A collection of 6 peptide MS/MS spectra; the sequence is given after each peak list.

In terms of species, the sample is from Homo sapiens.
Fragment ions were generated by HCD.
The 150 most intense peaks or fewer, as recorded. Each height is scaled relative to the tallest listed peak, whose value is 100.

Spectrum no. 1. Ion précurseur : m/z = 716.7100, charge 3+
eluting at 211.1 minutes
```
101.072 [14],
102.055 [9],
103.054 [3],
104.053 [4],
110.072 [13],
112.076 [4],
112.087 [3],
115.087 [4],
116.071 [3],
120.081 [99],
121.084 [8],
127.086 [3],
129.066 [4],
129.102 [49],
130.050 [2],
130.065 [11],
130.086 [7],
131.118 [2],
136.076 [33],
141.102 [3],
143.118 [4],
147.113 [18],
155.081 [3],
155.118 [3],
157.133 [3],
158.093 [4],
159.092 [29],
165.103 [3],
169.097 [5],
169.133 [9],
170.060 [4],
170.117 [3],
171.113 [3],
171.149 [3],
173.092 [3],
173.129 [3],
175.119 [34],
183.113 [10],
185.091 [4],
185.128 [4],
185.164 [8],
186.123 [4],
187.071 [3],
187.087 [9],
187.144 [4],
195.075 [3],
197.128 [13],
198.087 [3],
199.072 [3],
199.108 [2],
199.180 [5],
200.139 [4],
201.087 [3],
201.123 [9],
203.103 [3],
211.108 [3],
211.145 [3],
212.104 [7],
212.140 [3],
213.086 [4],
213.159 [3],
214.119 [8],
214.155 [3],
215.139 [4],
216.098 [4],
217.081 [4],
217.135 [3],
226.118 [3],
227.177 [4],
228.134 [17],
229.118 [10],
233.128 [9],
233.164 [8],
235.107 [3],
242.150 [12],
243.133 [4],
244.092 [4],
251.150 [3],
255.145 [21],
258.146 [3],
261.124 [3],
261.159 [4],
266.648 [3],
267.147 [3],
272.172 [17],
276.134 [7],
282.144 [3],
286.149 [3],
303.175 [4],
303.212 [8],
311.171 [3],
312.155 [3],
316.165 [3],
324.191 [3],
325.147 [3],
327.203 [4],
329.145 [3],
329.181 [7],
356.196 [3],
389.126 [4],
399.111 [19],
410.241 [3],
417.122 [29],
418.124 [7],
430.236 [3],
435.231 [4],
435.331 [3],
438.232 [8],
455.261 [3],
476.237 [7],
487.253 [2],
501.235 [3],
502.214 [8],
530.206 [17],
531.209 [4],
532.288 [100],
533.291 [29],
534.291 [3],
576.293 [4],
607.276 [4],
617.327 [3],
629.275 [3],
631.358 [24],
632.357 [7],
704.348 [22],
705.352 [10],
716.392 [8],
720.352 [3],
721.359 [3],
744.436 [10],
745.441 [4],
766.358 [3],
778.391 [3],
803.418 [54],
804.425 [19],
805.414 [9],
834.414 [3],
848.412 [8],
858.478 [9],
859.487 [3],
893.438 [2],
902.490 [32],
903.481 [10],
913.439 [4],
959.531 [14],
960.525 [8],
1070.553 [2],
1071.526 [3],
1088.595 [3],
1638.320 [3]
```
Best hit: GALNVDLTEFQTNLVPYPR picked at isotope +1
Chance of being right: 90%
Share of listed intensity explained: 39%; Neutral mass: 2147.108 Da (M+1 peak)
Assigned peaks: 101.072: a2, 102.055: imm(E), 112.087: imm(R-NH3), 120.081: imm(F), 121.084: imm(F) M+1, 129.066: b2, 136.076: imm(Y), 158.093: y1-NH3, 175.119: y1, 214.155: a3, 242.150: b3, 255.145: y2-NH3, 266.648: y4^2, 267.147: y4^2 M+1, 272.172: y2, 311.171: TNL-H2O internal, 327.203: LNV internal, 329.145: NVD internal, 329.181: TNL internal, 356.196: b4, 435.231: y3, 438.232: b5-NH3, 455.261: b5, 532.288: y4, 533.291: y4 M+1, 534.291: y4 M+2, 631.358: y5, 632.357: y5 M+1, 744.436: y6, 745.441: y6 M+1, 858.478: y7, 859.487: y7 M+1, 959.531: y8, 1070.553: y9-NH3

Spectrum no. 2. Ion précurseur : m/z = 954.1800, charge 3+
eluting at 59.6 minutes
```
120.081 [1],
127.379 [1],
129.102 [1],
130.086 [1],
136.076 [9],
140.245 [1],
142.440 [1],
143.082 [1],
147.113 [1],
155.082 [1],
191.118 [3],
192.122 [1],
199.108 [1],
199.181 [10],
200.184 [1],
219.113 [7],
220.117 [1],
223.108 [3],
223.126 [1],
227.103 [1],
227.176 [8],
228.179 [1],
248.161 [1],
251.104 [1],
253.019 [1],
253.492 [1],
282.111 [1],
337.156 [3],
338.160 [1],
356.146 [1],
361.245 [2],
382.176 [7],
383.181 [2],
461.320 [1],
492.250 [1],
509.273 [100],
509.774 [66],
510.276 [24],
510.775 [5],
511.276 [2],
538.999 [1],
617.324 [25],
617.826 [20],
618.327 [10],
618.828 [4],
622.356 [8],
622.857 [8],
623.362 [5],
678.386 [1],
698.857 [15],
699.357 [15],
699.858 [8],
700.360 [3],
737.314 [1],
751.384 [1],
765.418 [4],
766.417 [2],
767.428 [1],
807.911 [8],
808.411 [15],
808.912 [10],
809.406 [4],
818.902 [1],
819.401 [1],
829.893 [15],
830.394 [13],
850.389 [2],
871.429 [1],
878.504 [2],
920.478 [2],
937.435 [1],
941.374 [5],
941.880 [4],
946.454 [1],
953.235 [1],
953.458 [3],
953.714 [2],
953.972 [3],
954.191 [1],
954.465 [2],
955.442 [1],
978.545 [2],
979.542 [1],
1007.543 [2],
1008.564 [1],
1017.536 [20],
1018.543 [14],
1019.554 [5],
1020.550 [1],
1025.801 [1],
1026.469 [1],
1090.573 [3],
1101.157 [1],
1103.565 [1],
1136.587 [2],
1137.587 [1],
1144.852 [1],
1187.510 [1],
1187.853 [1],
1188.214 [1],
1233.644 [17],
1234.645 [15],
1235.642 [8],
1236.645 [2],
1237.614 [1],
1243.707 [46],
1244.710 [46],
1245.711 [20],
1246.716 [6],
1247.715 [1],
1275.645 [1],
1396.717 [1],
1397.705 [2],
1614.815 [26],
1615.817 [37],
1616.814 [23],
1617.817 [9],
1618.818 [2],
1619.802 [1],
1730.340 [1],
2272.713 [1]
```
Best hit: KVLVSYKGENKAFYPEEISSMVLTK
Chance of being right: 90%
Share of listed intensity explained: 42%; Protein: Heat shock 70 kDa protein 1-like (HSPA1L, P34931); Neutral mass: 2859.518 Da
Assigned peaks: 120.081: imm(F), 129.102: y1-H2O, 130.086: y1-NH3, 136.076: imm(Y), 147.113: y1, 248.161: y2, 356.146: PEE internal, 361.245: y3, 382.176: AFY internal, 383.181: AFY internal M+1, 510.276: KAFY internal, 511.276: KAFY internal M+1, 617.324: y11^2, 617.826: y11^2 M+1, 618.327: y11^2 M+2, 618.828: y11^2 M+3, 678.386: y6, 698.857: y12^2, 699.357: y12^2 M+1, 699.858: y12^2 M+2, 700.360: y12^2 M+3, 765.418: y7, 766.417: y7 M+1, 807.911: y14^2, 808.411: y14^2 M+1, 808.912: y14^2 M+2, 809.406: y14^2 M+3, 878.504: y8, 1007.543: y9, 1136.587: y10, 1137.587: y10 M+1, 1233.644: y11, 1234.645: y11 M+1, 1235.642: y11 M+2, 1236.645: y11 M+3, 1396.717: y12, 1614.815: y14, 1615.817: y14 M+1, 1616.814: y14 M+2, 1617.817: y14 M+3

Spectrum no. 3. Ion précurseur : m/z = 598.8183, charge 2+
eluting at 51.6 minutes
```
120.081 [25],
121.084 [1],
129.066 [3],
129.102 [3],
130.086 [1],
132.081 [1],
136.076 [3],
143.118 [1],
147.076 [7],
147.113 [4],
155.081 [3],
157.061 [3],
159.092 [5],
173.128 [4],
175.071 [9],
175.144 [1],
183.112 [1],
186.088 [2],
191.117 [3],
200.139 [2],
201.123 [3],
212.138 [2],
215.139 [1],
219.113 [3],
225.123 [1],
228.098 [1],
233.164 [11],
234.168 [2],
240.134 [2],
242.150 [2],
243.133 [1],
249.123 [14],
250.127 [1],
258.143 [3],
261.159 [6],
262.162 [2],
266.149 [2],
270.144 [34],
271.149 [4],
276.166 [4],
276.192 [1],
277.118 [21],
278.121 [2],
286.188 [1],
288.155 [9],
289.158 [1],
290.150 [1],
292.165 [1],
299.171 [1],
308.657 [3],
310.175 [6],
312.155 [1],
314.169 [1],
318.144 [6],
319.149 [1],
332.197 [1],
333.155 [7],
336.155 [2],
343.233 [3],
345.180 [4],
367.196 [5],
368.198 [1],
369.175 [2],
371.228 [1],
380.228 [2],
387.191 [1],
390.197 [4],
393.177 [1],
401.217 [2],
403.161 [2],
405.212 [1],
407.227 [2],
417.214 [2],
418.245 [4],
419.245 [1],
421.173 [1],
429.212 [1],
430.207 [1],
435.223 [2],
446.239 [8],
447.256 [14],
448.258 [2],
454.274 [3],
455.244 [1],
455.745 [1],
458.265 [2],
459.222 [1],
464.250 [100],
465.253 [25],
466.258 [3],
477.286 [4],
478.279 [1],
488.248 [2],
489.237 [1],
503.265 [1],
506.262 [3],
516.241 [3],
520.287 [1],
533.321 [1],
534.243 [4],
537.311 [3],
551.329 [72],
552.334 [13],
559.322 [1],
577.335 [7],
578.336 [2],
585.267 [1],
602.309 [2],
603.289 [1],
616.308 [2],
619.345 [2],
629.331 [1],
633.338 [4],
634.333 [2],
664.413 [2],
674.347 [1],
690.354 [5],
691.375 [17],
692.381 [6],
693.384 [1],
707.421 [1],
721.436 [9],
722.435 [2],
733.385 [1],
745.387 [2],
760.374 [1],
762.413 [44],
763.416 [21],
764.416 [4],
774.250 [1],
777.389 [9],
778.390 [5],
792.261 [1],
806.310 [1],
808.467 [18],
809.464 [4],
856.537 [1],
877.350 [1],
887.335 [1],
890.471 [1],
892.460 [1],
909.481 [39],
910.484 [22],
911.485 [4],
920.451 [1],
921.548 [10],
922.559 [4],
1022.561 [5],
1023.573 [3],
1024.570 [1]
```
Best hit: SSLFANIPGYK
Chance of being right: 99%
Share of listed intensity explained: 61%; Protein: Ubiquitin-like modifier-activating enzyme ATG7 (ATG7, O95352); Neutral mass: 1195.622 Da
Assigned peaks: 120.081: imm(F), 121.084: imm(F) M+1, 129.102: y1-H2O, 130.086: y1-NH3, 136.076: imm(Y), 147.076: a2, 147.113: y1, 155.081: PG internal, 157.061: b2-H2O, 173.128: SL-CO internal, 175.071: b2, 183.112: SL-H2O internal, 186.088: AN internal, 191.117: FA-CO internal, 201.123: SL internal, 219.113: FA internal, 233.164: LF-CO internal, 234.168: LF-CO internal M+1, 261.159: LF internal, 262.162: LF internal M+1, 270.144: b3-H2O, 271.149: b3-H2O M+1, 288.155: b3, 289.158: b3 M+1, 292.165: y2-H2O, 299.171: ANI internal, 310.175: y2, 318.144: PGY internal, 319.149: PGY internal M+1, 332.197: LFA internal, 333.155: FAN internal, 367.196: y3, 368.198: y3 M+1, 407.227: a4, 417.214: b4-H2O, 435.223: b4, 446.239: y4-H2O, 455.244: y8^2, 455.745: y8^2 M+1, 464.250: y4, 465.253: y4 M+1, 466.258: y4 M+2, 488.248: b5-H2O, 506.262: b5, 577.335: y5, 578.336: y5 M+1, 674.347: y6-NH3, 691.375: y6, 692.381: y6 M+1, 693.384: y6 M+2, 733.385: b7, 745.387: y7-NH3, 762.413: y7, 763.416: y7 M+1, 764.416: y7 M+2, 892.460: y8-NH3, 909.481: y8, 910.484: y8 M+1, 911.485: y8 M+2, 1022.561: y9, 1023.573: y9 M+1, 1024.570: y9 M+2

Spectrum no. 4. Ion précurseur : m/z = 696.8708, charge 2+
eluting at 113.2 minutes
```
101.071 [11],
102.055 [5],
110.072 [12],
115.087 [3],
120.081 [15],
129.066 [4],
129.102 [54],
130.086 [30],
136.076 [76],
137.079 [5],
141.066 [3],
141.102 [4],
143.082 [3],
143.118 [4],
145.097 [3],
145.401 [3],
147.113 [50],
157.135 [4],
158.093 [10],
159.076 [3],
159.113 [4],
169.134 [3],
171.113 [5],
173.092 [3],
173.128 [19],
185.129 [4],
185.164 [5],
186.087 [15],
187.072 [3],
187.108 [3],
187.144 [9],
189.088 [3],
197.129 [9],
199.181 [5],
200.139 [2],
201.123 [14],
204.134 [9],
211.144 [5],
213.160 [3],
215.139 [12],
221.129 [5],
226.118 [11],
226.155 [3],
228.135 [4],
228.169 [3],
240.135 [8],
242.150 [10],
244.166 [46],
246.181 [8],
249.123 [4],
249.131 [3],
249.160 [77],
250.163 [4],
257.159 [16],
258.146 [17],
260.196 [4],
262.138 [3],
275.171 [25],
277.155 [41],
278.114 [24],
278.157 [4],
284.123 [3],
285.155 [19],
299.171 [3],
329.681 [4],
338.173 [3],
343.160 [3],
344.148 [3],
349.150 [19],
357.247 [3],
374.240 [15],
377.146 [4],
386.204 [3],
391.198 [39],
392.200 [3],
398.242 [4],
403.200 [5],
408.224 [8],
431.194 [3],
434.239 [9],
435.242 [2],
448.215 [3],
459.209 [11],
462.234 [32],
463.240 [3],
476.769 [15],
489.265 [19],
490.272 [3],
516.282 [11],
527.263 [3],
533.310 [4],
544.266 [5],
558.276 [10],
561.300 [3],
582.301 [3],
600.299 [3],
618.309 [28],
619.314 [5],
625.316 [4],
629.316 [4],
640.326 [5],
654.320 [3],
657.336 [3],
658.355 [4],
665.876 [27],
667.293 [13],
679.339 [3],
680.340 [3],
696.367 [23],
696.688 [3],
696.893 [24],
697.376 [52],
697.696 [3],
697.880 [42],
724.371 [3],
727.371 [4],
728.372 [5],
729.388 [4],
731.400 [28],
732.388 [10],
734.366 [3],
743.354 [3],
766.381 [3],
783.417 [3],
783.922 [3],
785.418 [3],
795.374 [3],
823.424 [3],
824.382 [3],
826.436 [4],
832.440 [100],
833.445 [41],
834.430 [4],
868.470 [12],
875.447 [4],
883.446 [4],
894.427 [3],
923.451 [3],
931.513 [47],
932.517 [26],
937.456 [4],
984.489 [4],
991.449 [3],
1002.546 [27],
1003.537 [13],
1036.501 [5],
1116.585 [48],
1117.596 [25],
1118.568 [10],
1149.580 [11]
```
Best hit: LYNAVTIEDVQK
Chance of being right: 99%
Share of listed intensity explained: 64%; Protein: Phosphoserine aminotransferase (PSAT1, Q9Y617); Neutral mass: 1391.727 Da
Assigned peaks: 101.071: imm(Q), 102.055: imm(E), 129.102: y1-H2O, 130.086: y1-NH3, 136.076: imm(Y), 137.079: imm(Y) M+1, 143.118: AV-CO internal, 147.113: y1, 158.093: NA-CO internal, 171.113: AV internal, 173.128: VT-CO internal, 186.087: NA internal, 187.144: TI-CO internal, 197.129: TI-H2O internal, 200.139: VQ-CO internal, 201.123: VT internal, 215.139: TI internal, 228.135: VQ internal, 249.160: a2, 250.163: a2 M+1, 257.159: y2-H2O, 258.146: y2-NH3, 275.171: y2, 277.155: b2, 278.114: YN internal, 278.157: b2 M+1, 285.155: NAV internal, 343.160: DVQ internal, 344.148: EDV internal, 349.150: YNA internal, 374.240: y3, 386.204: NAVT internal, 391.198: b3, 392.200: b3 M+1, 434.239: a4, 435.242: a4 M+1, 448.215: YNAV internal, 459.209: TIED internal, 462.234: b4, 463.240: b4 M+1, 489.265: y4, 490.272: y4 M+1, 533.310: a5, 561.300: b5, 600.299: y5-H2O, 618.309: y5, 619.314: y5 M+1, 640.326: y11^2, 731.400: y6, 832.440: y7, 833.445: y7 M+1, 931.513: y8, 932.517: y8 M+1, 1002.546: y9, 1116.585: y10, 1117.596: y10 M+1, 1118.568: b10

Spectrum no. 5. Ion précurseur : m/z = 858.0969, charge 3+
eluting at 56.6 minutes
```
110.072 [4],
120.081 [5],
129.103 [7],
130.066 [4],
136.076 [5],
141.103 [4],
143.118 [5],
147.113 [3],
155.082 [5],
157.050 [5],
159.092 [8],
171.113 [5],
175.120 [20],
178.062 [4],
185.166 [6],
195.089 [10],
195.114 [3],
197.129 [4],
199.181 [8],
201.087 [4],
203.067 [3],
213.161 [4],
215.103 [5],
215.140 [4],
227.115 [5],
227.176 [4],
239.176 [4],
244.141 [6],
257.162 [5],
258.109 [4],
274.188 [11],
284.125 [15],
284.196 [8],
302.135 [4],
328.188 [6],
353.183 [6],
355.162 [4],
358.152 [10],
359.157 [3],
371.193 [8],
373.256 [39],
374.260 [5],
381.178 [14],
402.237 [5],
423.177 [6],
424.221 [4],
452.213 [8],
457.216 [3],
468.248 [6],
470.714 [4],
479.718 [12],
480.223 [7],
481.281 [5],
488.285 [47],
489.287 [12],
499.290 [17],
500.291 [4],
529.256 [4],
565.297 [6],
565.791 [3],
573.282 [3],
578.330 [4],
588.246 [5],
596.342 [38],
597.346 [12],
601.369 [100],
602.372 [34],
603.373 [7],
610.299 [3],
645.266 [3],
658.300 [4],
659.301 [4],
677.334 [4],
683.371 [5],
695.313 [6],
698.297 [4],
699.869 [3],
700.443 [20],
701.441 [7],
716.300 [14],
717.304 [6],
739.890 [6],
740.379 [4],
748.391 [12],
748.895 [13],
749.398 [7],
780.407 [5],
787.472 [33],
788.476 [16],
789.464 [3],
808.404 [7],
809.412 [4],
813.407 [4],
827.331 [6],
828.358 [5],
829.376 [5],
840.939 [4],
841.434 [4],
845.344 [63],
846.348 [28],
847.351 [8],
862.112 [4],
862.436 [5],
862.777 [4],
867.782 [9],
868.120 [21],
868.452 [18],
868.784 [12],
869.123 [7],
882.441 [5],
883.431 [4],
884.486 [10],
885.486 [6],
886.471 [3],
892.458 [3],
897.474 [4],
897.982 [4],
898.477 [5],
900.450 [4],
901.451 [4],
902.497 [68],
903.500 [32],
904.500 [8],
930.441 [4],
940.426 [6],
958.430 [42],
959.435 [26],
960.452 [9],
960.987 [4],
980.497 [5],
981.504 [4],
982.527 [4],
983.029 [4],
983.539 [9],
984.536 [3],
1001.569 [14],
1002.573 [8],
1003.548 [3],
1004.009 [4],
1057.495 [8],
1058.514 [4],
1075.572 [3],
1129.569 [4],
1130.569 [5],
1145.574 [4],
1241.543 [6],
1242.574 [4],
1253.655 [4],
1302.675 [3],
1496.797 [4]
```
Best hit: NNWAKGHYTEGAELVDSVLDVVR
Chance of being right: 90%
Share of listed intensity explained: 41%; Neutral mass: 2571.269 Da
Assigned peaks: 110.072: imm(H), 136.076: imm(Y), 159.092: imm(W), 175.120: y1, 257.162: y2-NH3, 258.109: EGA internal, 274.188: y2, 284.125: VDS-H2O internal, 302.135: VDS internal, 328.188: LVD internal, 358.152: GHY internal, 359.157: TEGA internal, 371.193: GAEL internal, 373.256: y3, 374.260: y3 M+1, 488.285: y4, 489.287: y4 M+1, 601.369: y5, 602.372: y5 M+1, 603.373: y5 M+2, 700.443: y6, 701.441: y6 M+1, 787.472: y7, 788.476: y7 M+1, 884.486: y8-H2O, 885.486: y8-H2O M+1, 902.497: y8, 903.500: y8 M+1, 904.500: y8 M+2, 1001.569: y9, 1002.573: y9 M+1, 1241.543: b11-NH3

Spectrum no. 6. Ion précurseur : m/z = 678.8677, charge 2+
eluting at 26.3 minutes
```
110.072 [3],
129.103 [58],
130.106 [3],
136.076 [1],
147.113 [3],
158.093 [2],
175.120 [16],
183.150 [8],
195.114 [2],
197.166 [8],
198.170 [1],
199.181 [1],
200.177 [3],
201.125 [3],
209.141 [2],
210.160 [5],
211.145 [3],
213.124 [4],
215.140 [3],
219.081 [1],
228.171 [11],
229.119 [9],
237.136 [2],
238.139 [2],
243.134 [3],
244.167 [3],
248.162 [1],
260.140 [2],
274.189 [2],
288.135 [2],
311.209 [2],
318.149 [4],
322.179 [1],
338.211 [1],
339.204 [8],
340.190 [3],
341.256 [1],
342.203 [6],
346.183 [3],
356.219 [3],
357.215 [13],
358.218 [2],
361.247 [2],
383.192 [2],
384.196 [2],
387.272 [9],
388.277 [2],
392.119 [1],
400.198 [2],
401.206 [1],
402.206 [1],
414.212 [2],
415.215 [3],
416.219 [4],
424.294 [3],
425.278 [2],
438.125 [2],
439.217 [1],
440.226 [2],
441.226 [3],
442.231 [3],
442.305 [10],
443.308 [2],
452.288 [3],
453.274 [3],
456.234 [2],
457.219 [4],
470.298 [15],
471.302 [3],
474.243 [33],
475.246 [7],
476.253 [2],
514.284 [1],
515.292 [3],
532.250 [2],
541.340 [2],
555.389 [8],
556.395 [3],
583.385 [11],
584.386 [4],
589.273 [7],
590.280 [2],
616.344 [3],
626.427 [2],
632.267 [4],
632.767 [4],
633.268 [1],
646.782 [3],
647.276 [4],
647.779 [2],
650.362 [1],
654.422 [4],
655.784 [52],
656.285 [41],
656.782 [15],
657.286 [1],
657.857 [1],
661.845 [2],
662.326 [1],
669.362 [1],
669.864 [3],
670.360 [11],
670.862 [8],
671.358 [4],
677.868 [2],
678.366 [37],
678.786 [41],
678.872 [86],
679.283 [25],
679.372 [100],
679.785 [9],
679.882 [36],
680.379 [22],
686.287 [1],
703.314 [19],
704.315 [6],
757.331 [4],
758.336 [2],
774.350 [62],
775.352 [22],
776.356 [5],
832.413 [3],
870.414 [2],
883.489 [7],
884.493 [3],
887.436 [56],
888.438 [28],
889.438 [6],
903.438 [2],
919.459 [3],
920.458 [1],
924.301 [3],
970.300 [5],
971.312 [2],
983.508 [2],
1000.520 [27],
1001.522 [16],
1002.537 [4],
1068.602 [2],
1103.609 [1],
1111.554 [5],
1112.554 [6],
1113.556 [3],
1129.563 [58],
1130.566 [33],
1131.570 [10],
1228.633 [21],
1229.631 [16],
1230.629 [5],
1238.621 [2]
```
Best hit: KVEIIANDQGNR
Chance of being right: 99%
Share of listed intensity explained: 63%; Neutral mass: 1355.721 Da
Assigned peaks: 158.093: y1-NH3, 175.120: y1, 200.177: a2, 201.125: VE-CO internal, 210.160: b2-H2O, 211.145: b2-NH3, 215.140: EI-CO internal, 228.171: b2, 229.119: VE internal, 243.134: EI internal, 338.211: EII-H2O internal, 339.204: b3-H2O, 340.190: b3-NH3, 342.203: VEI internal, 346.183: y3, 356.219: EII internal, 357.215: b3, 358.218: b3 M+1, 442.305: a4, 443.308: a4 M+1, 452.288: b4-H2O, 453.274: b4-NH3, 456.234: y4-H2O, 457.219: y4-NH3, 470.298: b4, 471.302: b4 M+1, 474.243: y4, 475.246: y4 M+1, 476.253: y4 M+2, 555.389: a5, 556.395: a5 M+1, 583.385: b5, 584.386: b5 M+1, 589.273: y5, 590.280: y5 M+1, 626.427: a6, 654.422: b6, 669.864: precursor-H2O^2, 670.360: precursor-NH3^2, 670.862: precursor-NH3^2 M+1, 671.358: precursor-NH3^2 M+2, 678.872: precursor^2, 679.372: precursor^2 M+1, 686.287: y6-NH3, 703.314: y6, 704.315: y6 M+1, 757.331: y7-NH3, 758.336: y7-NH3 M+1, 774.350: y7, 775.352: y7 M+1, 776.356: y7 M+2, 870.414: y8-NH3, 883.489: b8, 884.493: b8 M+1, 887.436: y8, 888.438: y8 M+1, 889.438: y8 M+2, 1000.520: y9, 1001.522: y9 M+1, 1111.554: y10-H2O, 1112.554: y10-H2O M+1, 1113.556: y10-H2O M+2, 1129.563: y10, 1130.566: y10 M+1, 1131.570: y10 M+2, 1228.633: y11, 1229.631: y11 M+1, 1230.629: y11 M+2